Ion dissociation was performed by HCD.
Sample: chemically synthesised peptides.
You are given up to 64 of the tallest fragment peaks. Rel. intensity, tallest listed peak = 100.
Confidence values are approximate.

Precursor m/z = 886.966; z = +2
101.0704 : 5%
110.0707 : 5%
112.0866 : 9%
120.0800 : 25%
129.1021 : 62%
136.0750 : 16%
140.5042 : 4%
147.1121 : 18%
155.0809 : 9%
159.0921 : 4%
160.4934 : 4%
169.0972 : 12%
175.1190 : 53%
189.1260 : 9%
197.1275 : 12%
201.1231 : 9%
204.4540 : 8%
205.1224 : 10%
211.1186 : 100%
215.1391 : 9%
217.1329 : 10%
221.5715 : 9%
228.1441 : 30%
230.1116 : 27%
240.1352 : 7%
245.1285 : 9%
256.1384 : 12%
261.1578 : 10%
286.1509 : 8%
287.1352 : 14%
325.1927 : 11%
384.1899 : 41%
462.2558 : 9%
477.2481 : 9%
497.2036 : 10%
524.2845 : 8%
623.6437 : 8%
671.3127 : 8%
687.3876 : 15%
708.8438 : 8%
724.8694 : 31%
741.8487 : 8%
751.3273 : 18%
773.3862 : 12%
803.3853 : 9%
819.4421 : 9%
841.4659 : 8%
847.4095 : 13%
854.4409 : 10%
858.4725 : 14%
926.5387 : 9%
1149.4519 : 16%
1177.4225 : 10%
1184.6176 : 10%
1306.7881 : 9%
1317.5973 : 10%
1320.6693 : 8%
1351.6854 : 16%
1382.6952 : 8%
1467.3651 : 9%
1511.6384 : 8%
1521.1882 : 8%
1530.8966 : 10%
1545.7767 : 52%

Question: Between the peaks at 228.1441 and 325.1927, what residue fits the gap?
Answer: Measured gap 97.0486 versus residue mass 97.0528: a match to proline (P).

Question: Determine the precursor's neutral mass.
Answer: Applying (m/z − 1.00728) × 2 yields 1771.917 Da.

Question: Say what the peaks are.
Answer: immonium Q (101.0704), immonium R-NH3 (112.0866), immonium F (120.0800), y1+ (175.1190), int. LS (201.1231), b2-NH3+ (211.1186), int. PF-CO (217.1329), b2+ (228.1441), int. PF (245.1285), int. FL (261.1578), y2-NH3+ (286.1509), b3+ (325.1927), y4+ (477.2481), y6+ (687.3876), y12++ (724.8694), y13++ (773.3862), y7+ (847.4095), b8+ (926.5387), y11+ (1351.6854), y13+ (1545.7767)

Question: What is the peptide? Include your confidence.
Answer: ARPPPFLFC[Carbamidomethyl]PLSSQR
Confidence: 99%

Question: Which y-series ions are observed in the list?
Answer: y1, y4, y6, y7, y11, y12 and y13.

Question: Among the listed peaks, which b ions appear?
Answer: b2, b3 and b8.

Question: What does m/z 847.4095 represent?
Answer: The ion y7+ accounts for m/z 847.4095: the last 7 residues (CPLSSQR), charge 1+.